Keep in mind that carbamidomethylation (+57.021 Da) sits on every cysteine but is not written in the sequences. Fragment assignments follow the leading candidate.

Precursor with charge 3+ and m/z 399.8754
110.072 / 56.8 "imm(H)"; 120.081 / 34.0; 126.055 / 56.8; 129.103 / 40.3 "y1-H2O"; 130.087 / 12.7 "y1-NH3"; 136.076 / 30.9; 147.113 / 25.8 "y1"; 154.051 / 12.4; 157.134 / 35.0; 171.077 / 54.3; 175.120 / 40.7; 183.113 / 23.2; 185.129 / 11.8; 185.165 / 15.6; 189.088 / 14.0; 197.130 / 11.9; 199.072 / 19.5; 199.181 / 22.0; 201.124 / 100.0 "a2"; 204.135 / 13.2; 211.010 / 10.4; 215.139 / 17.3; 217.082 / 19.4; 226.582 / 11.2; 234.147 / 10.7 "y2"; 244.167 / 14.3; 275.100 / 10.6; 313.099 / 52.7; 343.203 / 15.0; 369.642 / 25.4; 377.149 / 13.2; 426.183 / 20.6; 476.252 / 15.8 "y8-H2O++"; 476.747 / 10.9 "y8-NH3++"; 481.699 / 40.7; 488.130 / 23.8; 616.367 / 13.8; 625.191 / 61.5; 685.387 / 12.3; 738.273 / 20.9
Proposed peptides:
#1 DIQVEELHSK (confidence 0.60)

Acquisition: The specimen is from Arabidopsis thaliana. The sample: strain: Col-0; genotype: wild type; treatment: 15N metabolic labelling. Cleaved with trypsin. Measured on Orbitrap Exploris 240 (HCD).